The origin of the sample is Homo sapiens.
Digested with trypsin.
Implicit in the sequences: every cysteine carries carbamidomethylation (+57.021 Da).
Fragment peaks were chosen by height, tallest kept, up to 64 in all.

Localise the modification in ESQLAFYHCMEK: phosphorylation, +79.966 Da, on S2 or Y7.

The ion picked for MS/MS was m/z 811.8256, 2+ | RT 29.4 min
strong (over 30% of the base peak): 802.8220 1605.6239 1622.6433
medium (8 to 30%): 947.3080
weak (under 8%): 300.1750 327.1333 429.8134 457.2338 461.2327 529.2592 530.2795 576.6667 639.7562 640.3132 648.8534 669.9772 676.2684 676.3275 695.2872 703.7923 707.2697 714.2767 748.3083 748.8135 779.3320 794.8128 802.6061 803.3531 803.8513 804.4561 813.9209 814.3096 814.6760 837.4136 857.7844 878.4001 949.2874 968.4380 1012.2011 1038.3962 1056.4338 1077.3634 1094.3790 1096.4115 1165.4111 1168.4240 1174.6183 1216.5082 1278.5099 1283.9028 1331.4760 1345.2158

The ions b5 at 529.2592, y9²⁺ at 639.7562 and y6 at 947.3080 fit Y7 and not S2. The location is Y7: ESQLAFY[+79.9663]HCMEK.

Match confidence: very strong, 99%
Peak assignments:
947.3080 → y6
1094.3790 → y7
1165.4111 → y8
1278.5099 → y9
639.7562 → y9²⁺
703.7923 → y10²⁺
529.2592 → b5
676.3275 → b6
1056.4338 → b8
1077.3634 → y7-NH3
327.1333 → b3-H2O
1038.3962 → b8-H2O
802.8220 → prec-H2O²⁺